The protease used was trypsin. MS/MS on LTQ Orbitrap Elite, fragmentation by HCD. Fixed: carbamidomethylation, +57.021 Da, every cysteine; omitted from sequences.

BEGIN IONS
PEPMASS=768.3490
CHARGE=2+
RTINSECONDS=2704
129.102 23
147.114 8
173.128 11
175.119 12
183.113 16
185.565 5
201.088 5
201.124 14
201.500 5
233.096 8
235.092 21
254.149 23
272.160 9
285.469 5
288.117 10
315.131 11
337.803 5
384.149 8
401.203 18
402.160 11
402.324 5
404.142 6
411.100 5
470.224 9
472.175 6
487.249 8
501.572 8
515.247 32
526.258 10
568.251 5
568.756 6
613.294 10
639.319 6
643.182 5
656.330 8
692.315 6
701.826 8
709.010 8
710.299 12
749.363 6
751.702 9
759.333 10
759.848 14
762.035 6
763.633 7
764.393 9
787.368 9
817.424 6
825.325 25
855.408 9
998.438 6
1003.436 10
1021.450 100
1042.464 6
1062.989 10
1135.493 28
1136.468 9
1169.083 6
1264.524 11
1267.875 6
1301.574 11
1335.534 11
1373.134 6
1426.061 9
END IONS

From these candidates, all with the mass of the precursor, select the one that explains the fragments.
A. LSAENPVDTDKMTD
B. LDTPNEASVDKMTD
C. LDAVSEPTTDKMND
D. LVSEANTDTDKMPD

Candidate A: LSAENPVDTDKMTD.

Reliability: 0.99
Annotation:
| m/z | ion |
|---|---|
| 1021.450 | y(9) |
| 515.247 | b(5) |
| 1135.493 | y(10) |
| 825.325 | y(7) |
| 254.149 | b(3)-H2O |
| 235.092 | y(2) |
| 401.203 | b(4) |
| 183.113 | b(2)-H2O |
| 201.124 | b(2) |
| 710.299 | y(6) |
| 1264.524 | y(11) |
| 173.128 | a(2) |
| 315.131 | internal AEN |
| 402.160 | internal SAEN |
| 1003.436 | y(9)-H2O |
| 759.333 | p-H2O++ |
| 288.117 | internal SAE |
| 272.160 | b(3) |
| 487.249 | a(5) |
| 233.096 | internal MT |
| 701.826 | b(13)++ |
| 1042.464 | b(10) |
| 568.756 | y(10)++ iso1 |
| 201.088 | internal AE |
| 568.251 | y(10)++ |